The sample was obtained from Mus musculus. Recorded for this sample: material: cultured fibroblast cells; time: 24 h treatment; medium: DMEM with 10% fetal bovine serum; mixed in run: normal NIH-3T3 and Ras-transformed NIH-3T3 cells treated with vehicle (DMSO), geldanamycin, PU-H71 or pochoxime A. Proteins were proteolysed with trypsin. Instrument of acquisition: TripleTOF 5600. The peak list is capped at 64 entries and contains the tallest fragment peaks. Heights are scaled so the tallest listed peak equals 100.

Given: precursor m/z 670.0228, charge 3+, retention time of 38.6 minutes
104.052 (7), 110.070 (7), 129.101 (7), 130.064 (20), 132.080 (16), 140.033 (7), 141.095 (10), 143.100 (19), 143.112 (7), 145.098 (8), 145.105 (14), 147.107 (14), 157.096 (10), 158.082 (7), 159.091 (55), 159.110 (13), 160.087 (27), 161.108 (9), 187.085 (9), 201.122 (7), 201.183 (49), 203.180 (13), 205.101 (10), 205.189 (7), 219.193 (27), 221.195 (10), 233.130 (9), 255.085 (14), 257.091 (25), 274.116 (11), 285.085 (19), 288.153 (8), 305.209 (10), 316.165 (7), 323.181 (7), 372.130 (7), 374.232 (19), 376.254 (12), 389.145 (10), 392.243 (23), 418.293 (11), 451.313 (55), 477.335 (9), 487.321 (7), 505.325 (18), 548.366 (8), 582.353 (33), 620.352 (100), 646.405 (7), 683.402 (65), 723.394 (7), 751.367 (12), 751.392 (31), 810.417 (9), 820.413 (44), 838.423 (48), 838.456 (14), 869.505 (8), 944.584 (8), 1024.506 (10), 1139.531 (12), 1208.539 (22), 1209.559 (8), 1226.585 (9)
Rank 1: [iTRAQ8plex]-SIDMSWDSVTMK[iTRAQ8plex]
Confidence: 0.90
Chemical formula: C73[13C]14H142N20[15N]2O27S2
Cleavages seen: 10 of 11
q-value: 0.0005
Protein: Poly(U)-binding-splicing factor PUF60 (Puf60, Q3UEB3)
Location: 162-173
Organism: Mus musculus
Neutral mass: 2007.047 Da
Residues the ladder does not order: S8-V9
Peak labels:
- imm M, 104.05
- imm W, 159.09
- int. VT, 201.12
- int. SW, 274.12
- int. SVT, 288.15
- cleaved tag, 305.21
- int. SWD, 389.15
- b1, 392.24
- y1, 451.31
- a2, 477.34
- b2-H2O, 487.32
- b2, 505.33
- y2, 582.35
- b3, 620.35
- y3, 683.40
- a4, 723.39
- b4, 751.39
- b5-H2O, 820.41
- b5, 838.42
- y5, 869.51
- b6, 1024.51
- b7, 1139.53
- b8-H2O, 1208.54